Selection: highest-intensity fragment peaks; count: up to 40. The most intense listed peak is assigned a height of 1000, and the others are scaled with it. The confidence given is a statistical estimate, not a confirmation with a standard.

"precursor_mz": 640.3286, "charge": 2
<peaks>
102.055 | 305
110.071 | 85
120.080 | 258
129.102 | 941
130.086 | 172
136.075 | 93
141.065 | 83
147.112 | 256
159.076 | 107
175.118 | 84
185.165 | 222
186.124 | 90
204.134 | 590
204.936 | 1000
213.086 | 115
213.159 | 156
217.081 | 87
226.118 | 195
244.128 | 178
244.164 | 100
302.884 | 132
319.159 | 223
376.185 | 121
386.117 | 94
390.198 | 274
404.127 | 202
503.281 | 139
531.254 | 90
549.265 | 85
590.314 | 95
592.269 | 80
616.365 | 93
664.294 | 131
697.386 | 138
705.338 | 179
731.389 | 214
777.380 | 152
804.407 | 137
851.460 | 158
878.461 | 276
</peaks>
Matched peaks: y1 at 147.112, y2 at 204.134, y3 at 319.159, y4 at 390.198, y5 at 503.281, y6 at 616.365, y7 at 731.389, y8 at 878.461, b2 at 159.076, b5 at 549.265, b6 at 664.294, b7 at 777.380, y1-H2O at 129.102, y1-NH3 at 130.086, y2-H2O at 186.124, b2-H2O at 141.065, b5-H2O at 531.254, internal FDI at 376.185, immonium F at 120.080
Best match: ASDKFDIIADGK
Confidence: 99%
Next best: none found
Formula: C56H90N14O20; Calculated mass: 1278.6456 Da; Protein's organism: Mus musculus; Residues the ladder does not order: A1-S2, D3-K4

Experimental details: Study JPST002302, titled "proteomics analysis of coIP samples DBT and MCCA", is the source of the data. Organism of origin: Mus musculus. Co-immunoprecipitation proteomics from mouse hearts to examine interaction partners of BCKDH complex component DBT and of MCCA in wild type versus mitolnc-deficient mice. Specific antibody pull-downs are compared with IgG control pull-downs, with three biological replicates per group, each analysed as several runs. Sample details: treatment: anti-MCCA antibody pull-down. The proteins were cleaved with trypsin. Tandem mass spectra were obtained on Q Exactive by means of HCD fragmentation.